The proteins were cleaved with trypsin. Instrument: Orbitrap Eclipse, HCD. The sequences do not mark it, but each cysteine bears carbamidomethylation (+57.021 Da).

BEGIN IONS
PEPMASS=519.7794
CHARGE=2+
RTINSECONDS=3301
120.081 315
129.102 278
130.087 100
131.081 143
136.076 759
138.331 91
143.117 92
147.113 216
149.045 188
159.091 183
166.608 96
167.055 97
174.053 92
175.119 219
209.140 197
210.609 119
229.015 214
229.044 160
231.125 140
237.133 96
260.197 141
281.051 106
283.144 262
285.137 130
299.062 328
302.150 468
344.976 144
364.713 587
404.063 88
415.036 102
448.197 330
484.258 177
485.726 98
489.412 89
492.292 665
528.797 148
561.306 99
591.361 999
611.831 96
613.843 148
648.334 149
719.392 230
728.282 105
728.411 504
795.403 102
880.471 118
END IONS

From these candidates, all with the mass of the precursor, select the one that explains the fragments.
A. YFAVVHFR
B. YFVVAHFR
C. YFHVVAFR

C, namely YFHVVAFR.

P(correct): 95%
Interpreted peaks: y1 175.12, y4 492.29, y5 591.36, y6++ 364.71, b3 448.20, a2 283.14, int(HV-CO) 209.14, int(HV) 237.13, int(FH) 285.14, imm. F 120.08, imm. Y 136.08